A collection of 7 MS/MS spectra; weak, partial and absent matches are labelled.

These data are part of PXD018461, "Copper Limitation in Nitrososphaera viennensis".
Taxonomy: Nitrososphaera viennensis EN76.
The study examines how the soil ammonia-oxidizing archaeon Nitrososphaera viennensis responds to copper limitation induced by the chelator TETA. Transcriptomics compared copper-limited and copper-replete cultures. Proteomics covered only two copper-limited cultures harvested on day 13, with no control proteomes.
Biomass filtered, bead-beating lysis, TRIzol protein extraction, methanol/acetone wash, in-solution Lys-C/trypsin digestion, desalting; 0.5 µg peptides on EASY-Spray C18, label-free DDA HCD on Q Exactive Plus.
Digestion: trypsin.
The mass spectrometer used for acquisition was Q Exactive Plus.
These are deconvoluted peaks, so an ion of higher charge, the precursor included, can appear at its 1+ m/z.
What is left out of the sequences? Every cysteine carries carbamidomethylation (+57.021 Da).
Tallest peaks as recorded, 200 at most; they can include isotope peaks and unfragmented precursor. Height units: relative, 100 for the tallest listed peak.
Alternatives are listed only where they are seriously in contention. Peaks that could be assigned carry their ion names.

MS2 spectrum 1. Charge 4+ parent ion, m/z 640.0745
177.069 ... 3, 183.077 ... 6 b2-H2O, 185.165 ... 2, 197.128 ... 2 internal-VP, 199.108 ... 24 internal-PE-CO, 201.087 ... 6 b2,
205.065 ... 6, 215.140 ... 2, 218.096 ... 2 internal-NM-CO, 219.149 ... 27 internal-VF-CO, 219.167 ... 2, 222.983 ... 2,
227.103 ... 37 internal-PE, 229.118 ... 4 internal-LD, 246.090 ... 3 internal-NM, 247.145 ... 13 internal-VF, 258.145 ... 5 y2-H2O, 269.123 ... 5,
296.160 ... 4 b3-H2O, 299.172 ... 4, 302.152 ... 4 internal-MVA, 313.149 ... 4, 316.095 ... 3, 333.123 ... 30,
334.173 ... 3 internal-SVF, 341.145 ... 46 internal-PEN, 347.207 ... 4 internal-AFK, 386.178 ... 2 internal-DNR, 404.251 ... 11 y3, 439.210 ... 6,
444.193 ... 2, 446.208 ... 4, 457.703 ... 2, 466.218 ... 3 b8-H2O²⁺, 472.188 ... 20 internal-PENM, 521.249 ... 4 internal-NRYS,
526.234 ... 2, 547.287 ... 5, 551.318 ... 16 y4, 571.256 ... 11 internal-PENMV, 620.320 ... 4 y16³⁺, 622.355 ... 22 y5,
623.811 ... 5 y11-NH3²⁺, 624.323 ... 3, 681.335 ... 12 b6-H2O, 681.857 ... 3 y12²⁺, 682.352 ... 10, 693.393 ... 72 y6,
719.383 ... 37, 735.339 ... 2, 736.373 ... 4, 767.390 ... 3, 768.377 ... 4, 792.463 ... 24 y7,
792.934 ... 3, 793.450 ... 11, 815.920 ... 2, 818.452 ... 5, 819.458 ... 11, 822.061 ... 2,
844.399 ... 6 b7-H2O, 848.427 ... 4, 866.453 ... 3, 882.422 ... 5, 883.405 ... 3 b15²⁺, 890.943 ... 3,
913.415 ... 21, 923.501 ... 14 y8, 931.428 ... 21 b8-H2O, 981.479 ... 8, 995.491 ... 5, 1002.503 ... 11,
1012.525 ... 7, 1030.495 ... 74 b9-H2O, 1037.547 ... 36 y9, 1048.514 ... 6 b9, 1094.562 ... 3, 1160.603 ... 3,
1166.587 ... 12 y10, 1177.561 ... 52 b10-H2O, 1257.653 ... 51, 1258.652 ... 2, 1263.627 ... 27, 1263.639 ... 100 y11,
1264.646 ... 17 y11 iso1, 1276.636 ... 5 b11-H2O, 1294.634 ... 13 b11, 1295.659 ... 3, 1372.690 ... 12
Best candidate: EALDNRYSVFVPENMVAAFKEK
Posterior probability: 0.99
Theoretical neutral mass: 2556.2683 Da; Precursor error: +0.2 ppm; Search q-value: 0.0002; Protein match: Putative glyceraldehyde-3-phosphate dehydrogenase, phosphorylating (gap, A0A060HNE8); Taxon: Nitrososphaera viennensis

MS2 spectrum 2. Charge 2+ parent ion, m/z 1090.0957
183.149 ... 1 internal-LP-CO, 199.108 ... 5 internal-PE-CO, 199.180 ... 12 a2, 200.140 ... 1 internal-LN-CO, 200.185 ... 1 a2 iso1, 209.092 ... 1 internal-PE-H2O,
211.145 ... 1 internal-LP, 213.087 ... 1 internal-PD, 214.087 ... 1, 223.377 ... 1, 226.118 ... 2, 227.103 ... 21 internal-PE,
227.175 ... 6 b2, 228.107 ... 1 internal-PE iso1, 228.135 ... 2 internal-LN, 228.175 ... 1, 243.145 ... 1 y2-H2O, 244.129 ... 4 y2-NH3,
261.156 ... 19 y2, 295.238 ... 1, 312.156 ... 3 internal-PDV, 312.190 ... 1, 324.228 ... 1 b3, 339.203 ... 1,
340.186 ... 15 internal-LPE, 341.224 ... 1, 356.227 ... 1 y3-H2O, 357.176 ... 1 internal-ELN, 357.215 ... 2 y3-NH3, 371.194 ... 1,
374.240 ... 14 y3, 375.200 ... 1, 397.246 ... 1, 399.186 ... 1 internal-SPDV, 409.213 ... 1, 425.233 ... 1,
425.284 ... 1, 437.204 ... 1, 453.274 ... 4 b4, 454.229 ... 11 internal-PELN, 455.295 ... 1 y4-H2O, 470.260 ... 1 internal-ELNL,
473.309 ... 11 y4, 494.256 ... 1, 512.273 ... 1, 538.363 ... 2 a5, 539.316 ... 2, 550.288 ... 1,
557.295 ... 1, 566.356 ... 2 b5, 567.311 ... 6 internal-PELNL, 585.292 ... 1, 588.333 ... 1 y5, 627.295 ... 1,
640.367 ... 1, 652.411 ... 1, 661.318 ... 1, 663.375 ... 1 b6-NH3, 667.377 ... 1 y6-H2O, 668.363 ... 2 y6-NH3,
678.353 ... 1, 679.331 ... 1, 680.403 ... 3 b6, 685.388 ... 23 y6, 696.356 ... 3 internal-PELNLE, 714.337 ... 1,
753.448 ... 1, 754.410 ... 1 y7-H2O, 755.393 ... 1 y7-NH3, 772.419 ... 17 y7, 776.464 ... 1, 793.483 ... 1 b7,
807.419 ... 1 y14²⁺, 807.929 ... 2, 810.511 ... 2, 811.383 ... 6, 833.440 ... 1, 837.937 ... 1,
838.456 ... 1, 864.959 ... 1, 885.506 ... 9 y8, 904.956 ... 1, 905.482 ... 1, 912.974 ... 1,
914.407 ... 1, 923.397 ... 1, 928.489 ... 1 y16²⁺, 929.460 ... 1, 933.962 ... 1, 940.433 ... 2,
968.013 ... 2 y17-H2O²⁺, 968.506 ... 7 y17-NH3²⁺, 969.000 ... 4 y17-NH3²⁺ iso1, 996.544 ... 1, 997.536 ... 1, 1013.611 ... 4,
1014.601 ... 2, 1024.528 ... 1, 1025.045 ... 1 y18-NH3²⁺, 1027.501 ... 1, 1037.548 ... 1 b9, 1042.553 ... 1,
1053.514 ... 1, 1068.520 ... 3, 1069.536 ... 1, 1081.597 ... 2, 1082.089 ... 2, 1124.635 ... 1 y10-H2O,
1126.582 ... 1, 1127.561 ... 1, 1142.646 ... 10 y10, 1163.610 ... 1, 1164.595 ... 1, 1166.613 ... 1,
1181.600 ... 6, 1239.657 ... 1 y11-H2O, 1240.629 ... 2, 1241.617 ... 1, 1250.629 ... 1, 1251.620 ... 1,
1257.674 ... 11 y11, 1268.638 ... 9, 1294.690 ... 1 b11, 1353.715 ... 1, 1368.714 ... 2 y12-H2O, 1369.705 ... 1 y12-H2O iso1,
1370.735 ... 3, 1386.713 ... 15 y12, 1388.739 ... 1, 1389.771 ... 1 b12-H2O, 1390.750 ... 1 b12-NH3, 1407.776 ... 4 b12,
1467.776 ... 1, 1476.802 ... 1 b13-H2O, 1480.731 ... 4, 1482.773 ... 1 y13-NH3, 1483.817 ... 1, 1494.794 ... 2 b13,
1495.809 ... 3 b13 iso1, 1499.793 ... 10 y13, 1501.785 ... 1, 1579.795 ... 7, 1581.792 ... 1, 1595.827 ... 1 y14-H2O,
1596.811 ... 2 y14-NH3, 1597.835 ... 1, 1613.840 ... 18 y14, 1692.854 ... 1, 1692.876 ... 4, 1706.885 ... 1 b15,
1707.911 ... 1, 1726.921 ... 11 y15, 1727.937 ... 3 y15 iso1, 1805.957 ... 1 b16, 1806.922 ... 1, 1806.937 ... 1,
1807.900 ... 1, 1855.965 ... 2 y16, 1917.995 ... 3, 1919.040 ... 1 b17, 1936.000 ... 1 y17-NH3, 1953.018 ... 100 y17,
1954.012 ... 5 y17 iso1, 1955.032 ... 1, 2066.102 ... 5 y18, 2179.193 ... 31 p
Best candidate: LLPELNLEDEKLSPDVLNK
Posterior probability: 0.99
Theoretical neutral mass: 2178.1784 Da; Precursor error: -0.7 ppm; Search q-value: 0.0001; Protein match: AAA family ATPase, CDC48 subfamily protein (cdc48-6, A0A060HU21); Taxon: Nitrososphaera viennensis

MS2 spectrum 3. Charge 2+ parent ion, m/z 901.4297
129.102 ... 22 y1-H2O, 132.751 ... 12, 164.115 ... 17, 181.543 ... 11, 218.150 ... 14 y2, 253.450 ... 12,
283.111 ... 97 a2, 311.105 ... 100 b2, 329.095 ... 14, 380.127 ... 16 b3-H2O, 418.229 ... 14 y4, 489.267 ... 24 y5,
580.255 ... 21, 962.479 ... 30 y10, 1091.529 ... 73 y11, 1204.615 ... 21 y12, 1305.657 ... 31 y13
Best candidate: M[+15.9949]YSVTIETTGVDAAEAK
Posterior probability: 0.99
Theoretical neutral mass: 1800.8451 Da; Precursor error: -0.2 ppm; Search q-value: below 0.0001; Protein match: Uncharacterized protein (NVIE_027300, A0A060HVE3); Taxon: Nitrososphaera viennensis

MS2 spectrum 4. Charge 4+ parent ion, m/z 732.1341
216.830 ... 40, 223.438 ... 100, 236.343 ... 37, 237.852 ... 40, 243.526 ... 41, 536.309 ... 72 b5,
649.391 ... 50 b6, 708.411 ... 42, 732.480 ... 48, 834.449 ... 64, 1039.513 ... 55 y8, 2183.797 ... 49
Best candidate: LLDPPLHEFLPKEEDLMMQIFELK
Posterior probability: 0.60

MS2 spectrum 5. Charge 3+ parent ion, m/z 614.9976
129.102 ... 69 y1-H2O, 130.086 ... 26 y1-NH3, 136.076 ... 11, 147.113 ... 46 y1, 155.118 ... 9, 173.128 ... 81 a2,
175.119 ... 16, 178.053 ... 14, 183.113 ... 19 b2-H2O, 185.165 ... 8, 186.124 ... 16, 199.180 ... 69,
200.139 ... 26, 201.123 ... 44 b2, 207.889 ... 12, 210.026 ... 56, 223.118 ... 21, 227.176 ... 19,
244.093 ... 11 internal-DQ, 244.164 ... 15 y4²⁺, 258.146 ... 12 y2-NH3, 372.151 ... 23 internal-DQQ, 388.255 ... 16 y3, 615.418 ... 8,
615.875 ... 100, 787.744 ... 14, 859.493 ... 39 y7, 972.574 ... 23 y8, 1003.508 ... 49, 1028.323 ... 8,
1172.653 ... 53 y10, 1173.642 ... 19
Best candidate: LSDQQVAEIEDKVLQK
Posterior probability: 0.90
Theoretical neutral mass: 1841.9735 Da; Precursor error: -1.3 ppm; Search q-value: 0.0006; Protein match: Translation initiation factor 2 subunit alpha (eIf-2a, A0A060HM31); Taxon: Nitrososphaera viennensis

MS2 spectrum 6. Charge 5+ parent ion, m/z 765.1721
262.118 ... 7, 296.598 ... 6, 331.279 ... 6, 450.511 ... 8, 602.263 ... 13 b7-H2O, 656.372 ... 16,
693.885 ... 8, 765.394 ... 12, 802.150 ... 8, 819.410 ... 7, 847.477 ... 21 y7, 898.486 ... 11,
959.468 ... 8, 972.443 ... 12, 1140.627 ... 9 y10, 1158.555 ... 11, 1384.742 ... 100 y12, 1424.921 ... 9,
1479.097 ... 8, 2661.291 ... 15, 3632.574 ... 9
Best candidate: AGATATM[+15.9949]PVMDAFWGDRMGQLVDPFGHVWSVATRK
Posterior probability: 0.50

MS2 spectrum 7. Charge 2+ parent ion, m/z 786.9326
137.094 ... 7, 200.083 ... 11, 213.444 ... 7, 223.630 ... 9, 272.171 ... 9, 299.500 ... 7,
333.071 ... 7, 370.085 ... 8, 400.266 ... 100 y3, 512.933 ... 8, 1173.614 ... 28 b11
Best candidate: KTSIGIELESDPRK
Posterior probability: 0.60